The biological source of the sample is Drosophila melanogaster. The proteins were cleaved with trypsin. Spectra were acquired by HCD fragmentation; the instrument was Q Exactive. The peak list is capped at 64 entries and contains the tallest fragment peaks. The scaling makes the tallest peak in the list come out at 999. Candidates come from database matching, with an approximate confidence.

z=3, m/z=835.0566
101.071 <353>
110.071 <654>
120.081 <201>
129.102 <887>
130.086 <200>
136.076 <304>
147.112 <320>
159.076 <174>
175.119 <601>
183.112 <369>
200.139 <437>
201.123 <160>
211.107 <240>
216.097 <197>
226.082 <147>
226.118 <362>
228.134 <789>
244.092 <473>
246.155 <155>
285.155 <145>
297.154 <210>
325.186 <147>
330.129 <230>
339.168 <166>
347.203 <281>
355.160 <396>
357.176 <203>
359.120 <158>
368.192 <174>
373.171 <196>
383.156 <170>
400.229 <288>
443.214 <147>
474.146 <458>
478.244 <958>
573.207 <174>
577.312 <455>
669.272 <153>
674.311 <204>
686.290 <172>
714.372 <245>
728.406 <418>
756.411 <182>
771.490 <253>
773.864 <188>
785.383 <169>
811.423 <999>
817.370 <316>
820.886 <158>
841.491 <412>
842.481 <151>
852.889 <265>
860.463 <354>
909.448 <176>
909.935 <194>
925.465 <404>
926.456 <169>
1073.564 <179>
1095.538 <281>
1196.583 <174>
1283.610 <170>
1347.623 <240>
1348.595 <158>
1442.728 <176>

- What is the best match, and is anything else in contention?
  INEDDVLASAQSTSM[+15.9949]NPHVMTAR - 99%

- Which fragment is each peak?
  imm. Q 101.071; imm. H 110.071; int(AS) 159.076; y1 175.119; a2 200.139; b2-NH3 211.107; int(QS) 216.097; int(NE-H2O) 226.082; b2 228.134; int(NE) 244.092; y2 246.155; int(DDV) 330.129; b3-H2O 339.168; y3 347.203; b3 357.176; int(NED) 359.120; int(DDVL) 443.214; int(NEDD) 474.146; y4 478.244; y5 577.312; b6-NH3 669.272; y12++ 674.311; y6 714.372; y14++ 773.864; y7 811.423; y15++ 817.370; y16++ 852.889; y8 925.465; y10-CH4SO 1095.538; y11-CH4SO 1196.583; y12-CH4SO 1283.610; y12 1347.623

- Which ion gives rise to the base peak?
  At m/z 811.423 the ion is y7, which denotes the last 7 residues (PHVMTAR), charge 1+.

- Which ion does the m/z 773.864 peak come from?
  The peak at m/z 773.864 is assigned to y14++, which represents the last 14 residues (AQSTSMNPHVMTAR), charge 2+.